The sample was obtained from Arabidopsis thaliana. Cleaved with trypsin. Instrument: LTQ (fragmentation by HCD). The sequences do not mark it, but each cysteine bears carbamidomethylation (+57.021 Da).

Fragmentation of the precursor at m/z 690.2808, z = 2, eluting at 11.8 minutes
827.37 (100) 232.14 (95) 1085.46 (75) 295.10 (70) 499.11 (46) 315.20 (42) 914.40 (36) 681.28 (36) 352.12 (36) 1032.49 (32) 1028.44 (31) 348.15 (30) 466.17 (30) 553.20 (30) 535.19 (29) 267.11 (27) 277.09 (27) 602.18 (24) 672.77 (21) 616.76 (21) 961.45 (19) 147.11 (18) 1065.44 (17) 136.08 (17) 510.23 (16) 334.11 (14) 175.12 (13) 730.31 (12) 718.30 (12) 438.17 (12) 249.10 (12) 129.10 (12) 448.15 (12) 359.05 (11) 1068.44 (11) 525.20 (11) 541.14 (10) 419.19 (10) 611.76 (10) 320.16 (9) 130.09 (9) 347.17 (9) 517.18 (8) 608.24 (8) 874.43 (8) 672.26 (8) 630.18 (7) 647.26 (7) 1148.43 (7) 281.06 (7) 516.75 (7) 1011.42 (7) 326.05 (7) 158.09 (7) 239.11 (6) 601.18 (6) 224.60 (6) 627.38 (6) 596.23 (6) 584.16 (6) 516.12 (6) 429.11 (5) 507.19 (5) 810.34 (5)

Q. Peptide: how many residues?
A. Residue count: 12.

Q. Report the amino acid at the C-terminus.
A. Arginine, written R.

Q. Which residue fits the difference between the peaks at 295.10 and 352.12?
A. The observed gap, 57.02, agrees with the residue mass of glycine (G), 57.02.

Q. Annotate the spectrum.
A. 175.12 (y1); 232.14 (y2); 347.17 (y3); 510.23 (y4); 730.31 (y6); 827.37 (y7); 914.40 (y8); 1028.44 (y9); 1085.46 (y10); 611.76 (y11^2+); 295.10 (b2); 352.12 (b3); 466.17 (b4); 553.20 (b5); 1148.43 (b10); 158.09 (y1-NH3); 810.34 (y7-NH3); 1011.42 (y9-NH3); 1068.44 (y10-NH3); 277.09 (b2-H2O); 334.11 (b3-H2O); 448.15 (b4-H2O); 535.19 (b5-H2O); 267.11 (a2); 438.17 (a4); 525.20 (a5); 681.28 (precursor-H2O^2+); 596.23 (PGYYD internal); 136.08 (imm Y)

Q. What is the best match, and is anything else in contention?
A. [+27.9949]-EHGNSPGYYDGR
Reliability: 0.90

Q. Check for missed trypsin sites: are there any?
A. None present.

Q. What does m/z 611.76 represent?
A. The ion y11^2+ gives the peak at m/z 611.76; it corresponds to the last 11 residues (HGNSPGYYDGR), charge 2+.